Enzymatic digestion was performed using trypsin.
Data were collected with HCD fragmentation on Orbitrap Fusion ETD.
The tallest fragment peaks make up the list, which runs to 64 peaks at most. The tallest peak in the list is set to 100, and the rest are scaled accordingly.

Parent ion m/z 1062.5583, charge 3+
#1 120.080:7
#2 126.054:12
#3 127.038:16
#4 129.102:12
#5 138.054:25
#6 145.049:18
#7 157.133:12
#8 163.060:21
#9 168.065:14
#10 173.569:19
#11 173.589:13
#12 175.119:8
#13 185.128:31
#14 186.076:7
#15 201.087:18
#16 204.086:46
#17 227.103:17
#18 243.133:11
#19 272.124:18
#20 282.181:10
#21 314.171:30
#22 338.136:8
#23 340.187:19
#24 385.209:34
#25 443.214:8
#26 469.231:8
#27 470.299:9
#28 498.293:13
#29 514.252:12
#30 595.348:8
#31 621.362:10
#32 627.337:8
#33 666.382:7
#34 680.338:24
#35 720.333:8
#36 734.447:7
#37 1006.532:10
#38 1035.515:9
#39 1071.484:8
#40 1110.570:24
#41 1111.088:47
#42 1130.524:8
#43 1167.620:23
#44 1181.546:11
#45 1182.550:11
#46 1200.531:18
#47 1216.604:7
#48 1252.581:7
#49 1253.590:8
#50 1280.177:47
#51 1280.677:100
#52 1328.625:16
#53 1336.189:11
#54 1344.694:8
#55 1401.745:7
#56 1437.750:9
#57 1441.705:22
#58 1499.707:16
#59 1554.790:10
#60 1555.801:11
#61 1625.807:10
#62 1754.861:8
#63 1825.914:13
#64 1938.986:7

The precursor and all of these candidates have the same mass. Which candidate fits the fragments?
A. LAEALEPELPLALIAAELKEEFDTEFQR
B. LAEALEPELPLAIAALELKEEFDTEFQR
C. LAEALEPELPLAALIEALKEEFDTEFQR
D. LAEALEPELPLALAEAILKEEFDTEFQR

D (LAEALEPELPLALAEAILKEEFDTEFQR). Match counts for b and y ions: 16 for A, 17 for B, 16 for C and 19 for D.

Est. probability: 99%
Peaks accounted for:
175.119: y_1
680.338: y_5
1071.484: y_8
1200.531: y_9
1328.625: y_10
1441.705: y_11
1554.790: y_12
1625.807: y_13
1754.861: y_14
1825.914: y_15
1938.986: y_16
1110.570: y_19++
1280.177: y_22++
1344.694: y_23++
185.128: b_2
314.171: b_3
385.209: b_4
498.293: b_5
627.337: b_6
1336.189: y_23-NH3++
157.133: a_2
470.299: a_5
272.124: internal AEA
282.181: internal PLA
340.187: internal LEP
443.214: internal EALE
469.231: internal LEPE
595.348: internal PLALAE
621.362: internal PELPLA
120.080: imm F
1280.677: y_22++ M+1
1555.801: y_12 M+1